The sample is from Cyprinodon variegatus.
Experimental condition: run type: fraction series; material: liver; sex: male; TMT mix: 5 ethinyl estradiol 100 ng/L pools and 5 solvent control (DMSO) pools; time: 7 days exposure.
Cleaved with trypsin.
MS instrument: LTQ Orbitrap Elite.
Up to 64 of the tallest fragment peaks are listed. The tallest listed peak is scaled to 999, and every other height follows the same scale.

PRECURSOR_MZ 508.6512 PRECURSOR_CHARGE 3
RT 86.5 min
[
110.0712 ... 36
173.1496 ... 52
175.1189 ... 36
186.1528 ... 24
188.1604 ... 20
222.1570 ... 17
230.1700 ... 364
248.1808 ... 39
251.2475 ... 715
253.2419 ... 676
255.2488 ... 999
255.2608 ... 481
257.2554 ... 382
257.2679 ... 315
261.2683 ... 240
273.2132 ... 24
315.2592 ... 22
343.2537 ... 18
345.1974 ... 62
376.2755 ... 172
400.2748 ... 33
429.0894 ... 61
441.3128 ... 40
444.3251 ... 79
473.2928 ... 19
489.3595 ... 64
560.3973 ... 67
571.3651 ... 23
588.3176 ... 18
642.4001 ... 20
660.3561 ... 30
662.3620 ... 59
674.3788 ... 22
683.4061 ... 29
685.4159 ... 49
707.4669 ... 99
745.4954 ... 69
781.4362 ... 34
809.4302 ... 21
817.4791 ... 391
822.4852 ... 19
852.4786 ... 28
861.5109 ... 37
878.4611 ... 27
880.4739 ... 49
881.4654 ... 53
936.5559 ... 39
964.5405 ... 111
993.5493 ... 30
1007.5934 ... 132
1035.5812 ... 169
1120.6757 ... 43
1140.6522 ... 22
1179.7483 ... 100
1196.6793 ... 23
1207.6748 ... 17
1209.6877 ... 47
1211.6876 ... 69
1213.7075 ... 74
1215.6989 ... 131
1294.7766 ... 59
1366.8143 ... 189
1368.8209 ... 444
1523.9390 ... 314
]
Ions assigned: y1 +K[TMT6plex] 376.2755, y2 +I 489.3595, y3 +A 560.3973, y4 +F 707.4669, y5 +D 822.4852, y6 +K[TMT6plex] 1179.7483, b1 +[TMT6plex]-D 345.1974, b3 +K[TMT6plex]D 817.4791, b4 +F 964.5405, b5 +A 1035.5812, a4 936.5559, a5 1007.5934, prec 1523.9390, tag ion 230.1700
Likeliest peptide: [TMT6plex]-DK[TMT6plex]DFAIK[TMT6plex]
Probability: 0.99
Next best: none in contention
Modified residues: a TMT 6/10/11-plex tag on the N-terminus, a TMT 6/10/11-plex tag on K2 and a TMT 6/10/11-plex tag on K7
Cleavages seen: 6 of 6
Protein: inorganic diphosphatase (A0A3Q2E7E2)
Measured neutral mass: 1522.932 Da